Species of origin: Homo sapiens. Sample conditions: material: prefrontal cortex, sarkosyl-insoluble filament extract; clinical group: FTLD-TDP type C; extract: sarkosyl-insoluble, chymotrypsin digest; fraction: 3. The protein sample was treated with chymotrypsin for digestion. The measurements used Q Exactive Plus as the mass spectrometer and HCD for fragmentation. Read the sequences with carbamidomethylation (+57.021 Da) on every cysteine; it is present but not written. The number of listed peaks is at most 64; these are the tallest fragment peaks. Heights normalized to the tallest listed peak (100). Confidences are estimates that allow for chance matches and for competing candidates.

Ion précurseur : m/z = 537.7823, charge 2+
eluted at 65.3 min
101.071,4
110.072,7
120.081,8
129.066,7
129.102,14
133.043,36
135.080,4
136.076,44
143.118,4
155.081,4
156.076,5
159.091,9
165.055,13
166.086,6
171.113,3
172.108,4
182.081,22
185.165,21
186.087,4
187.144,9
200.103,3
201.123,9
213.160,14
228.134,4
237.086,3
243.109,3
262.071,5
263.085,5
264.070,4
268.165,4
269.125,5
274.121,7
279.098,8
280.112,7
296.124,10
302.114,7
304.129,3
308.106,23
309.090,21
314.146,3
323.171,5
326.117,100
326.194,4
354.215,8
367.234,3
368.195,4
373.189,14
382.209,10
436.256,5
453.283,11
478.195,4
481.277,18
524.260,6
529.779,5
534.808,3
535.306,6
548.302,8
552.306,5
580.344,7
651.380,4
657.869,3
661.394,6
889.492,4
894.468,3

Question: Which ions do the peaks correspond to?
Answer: [(129.102, "a2"), (136.076, "imm. Y"), (182.081, "y1"), (200.103, "AGA internal"), (228.134, "VAG internal"), (243.109, "GAN internal"), (268.165, "PGL internal"), (269.125, "GGPG internal"), (279.098, "y2-17"), (296.124, "y2"), (314.146, "AGAN internal"), (367.234, "PGLV internal"), (368.195, "b5"), (453.283, "a6"), (478.195, "y5-17"), (481.277, "b6"), (580.344, "b7"), (651.380, "b8")]

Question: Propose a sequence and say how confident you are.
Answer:
1. VGGPGLVAGANY [high, 99%]

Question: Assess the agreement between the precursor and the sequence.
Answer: Since the calculated m/z is 537.7826, the error works out to -0.5 ppm.